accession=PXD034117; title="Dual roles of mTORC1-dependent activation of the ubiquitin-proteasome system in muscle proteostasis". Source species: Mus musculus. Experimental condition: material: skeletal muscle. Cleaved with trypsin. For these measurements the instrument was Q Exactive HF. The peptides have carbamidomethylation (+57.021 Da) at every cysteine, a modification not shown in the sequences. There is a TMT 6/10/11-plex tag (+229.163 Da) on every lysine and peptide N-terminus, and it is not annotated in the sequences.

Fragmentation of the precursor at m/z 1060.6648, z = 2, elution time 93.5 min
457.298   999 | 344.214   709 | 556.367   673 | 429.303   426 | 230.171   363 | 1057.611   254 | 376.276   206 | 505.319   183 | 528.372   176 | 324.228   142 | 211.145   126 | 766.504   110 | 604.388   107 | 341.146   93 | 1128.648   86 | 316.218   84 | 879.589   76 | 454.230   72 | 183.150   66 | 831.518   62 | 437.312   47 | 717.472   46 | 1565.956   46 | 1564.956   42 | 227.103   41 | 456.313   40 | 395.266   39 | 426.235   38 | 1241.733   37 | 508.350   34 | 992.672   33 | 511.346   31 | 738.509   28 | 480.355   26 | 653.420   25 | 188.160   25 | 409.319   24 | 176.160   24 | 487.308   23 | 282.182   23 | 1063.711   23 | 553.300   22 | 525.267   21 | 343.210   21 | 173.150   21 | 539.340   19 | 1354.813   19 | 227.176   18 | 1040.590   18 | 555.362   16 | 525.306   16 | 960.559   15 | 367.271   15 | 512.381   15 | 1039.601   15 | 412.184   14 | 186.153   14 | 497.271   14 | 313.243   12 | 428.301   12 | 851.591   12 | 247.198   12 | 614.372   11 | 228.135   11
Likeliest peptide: NLVPLLLAPENLVEK
ID confidence: 0.99
Modified residues: only the fixed ones; Calculated mass: 2119.3022 Da; Source protein: Atlastin-2 (Atl2, Q6PA06); Organism: Mus musculus; Measured neutral mass: 2119.315 Da
Peak annotations: internal PL-CO 183.15, internal PL 211.15, internal PE 227.10, internal LL 227.18, internal NL 228.14, cleaved tag 230.17, internal LAP 282.18, a1 316.22, internal PLL 324.23, internal PEN 341.15, b1 344.21, y1 376.28, internal LLAP 395.27, internal APEN 412.18, a2 429.30, internal PLLL 437.31, internal PENL 454.23, b2 457.30, y2-H2O 487.31, y2 505.32, internal PLLLA 508.35, a3 528.37, b3-NH3 539.34, internal PENLV 553.30, b3 556.37, y3 604.39, b4 653.42, y4 717.47, a5 738.51, b5 766.50, y5 831.52, a6 851.59, b6 879.59, y6 960.56, b7 992.67, y7-H2O 1039.60, y7-NH3 1040.59, y7 1057.61, b8 1063.71, y8 1128.65, y9 1241.73, y10 1354.81, y12 1564.96, y12 13C 1565.96